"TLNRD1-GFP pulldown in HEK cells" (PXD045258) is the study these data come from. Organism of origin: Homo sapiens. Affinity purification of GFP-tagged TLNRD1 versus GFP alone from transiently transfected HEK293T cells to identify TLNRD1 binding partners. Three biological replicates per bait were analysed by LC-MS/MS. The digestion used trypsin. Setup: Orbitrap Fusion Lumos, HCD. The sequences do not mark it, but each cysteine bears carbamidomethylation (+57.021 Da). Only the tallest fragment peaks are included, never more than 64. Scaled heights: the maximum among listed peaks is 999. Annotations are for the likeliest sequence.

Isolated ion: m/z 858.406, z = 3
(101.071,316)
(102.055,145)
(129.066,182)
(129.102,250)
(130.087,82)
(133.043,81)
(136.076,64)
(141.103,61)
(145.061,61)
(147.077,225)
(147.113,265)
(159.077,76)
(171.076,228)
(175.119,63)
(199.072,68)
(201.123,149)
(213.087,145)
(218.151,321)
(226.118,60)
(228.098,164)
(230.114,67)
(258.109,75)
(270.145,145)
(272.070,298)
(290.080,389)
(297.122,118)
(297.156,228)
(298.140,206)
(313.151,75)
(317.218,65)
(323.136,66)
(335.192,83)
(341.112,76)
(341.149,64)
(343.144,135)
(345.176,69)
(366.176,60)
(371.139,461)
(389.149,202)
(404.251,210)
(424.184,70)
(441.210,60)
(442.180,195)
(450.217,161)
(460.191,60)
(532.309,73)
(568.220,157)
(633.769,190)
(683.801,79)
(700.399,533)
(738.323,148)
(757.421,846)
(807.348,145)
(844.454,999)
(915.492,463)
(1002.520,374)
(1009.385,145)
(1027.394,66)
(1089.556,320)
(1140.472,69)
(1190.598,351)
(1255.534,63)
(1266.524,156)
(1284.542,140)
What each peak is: 147.11: y1 +K, 218.15: y2 +A, 317.22: y3 +V, 404.25: y4 +S, 532.31: y5 +Q, 700.40: y7 +PA, 757.42: y8 +G, 844.45: y9 +S, 915.49: y10 +A, 1002.52: y11 +S, 1089.56: y12 +S, 1190.60: y13 +T, 290.08: b2 +EC, 389.15: b3 +V, 460.19: b4 +A, 1027.39: b9, 1140.47: b10 +I, 1284.54: b12 +GS, 129.10: y1-H2O, 130.09: y1-NH3, 201.12: y2-NH3, 272.07: b2-H2O, 371.14: b3-H2O, 442.18: b4-H2O, 1009.39: b9-H2O, 1266.52: b12-H2O, 633.77: b12-H2O 2+, 102.06: a1, 145.06: internal GS, 159.08: internal SA, 226.12: internal GPA, 297.16: internal PAQ, 313.15: internal ASGP, 345.18: internal GSVT, 568.22: internal PHM(+15.99)AD, 101.07: imm(Q), 133.04: imm(C(cam))
Leading candidate: ECVAPHM(+15.99)ADIGSVTSSASGPAQSVAK 99%
PTMs: oxidation on M7; Elemental formula: C105H173N31O40S2; Calculated mass: 2572.1898 Da; Cleavages seen: 18 of 25; Protein match: RRP12-like protein (RRP12, Q5JTH9); Protein positions: 445-470; Precursor neutral mass: 2572.196 Da; Order taken from the database: E1-C2, P5-D9, G11-S12, P20-A21